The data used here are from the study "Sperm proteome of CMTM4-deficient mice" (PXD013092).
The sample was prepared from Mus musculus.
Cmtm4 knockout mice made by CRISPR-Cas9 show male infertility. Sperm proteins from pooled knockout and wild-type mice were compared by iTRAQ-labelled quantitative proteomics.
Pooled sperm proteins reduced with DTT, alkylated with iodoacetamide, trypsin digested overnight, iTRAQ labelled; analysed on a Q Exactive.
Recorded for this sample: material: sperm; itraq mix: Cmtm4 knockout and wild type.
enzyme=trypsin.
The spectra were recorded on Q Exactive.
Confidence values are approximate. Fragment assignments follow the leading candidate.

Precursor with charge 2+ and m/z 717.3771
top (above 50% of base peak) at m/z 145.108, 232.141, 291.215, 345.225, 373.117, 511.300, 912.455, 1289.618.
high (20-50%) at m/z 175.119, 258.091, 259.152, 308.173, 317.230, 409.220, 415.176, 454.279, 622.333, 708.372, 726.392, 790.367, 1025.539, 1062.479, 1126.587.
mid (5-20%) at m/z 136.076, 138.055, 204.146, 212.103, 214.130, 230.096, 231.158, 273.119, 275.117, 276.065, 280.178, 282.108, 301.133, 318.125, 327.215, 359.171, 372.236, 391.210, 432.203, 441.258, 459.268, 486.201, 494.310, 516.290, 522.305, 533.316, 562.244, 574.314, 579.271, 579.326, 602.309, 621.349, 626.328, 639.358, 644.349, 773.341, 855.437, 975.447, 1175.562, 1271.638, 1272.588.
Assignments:
mz,ion
291.215,y1
454.279,y2
511.300,y3
639.358,y4
726.392,y5
855.437,y6
912.455,y7
1025.539,y8
1126.587,y9
308.173,b1
409.220,b2
522.305,b3
579.326,b4
708.372,b5
621.349,y4-H2O
622.333,y4-NH3
391.210,b2-H2O
280.178,a1
494.310,a3
273.119,internal SQG
136.076,imm Y
145.108,whole tag
Putative peptide: [iTRAQ4plex]-YTLGESQGYK[iTRAQ4plex], 0.99
Mods: an iTRAQ 4-plex tag on the N-terminus and an iTRAQ 4-plex tag on K10 | Elemental formula: C59[13C]6H100N14[15N]2O20 | Calculated monoisotopic mass: 1432.7442 Da | Bond coverage: 9 of 9 | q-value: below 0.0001 | Observed mass: 1432.740 Da | Residues whose order the peaks leave open: none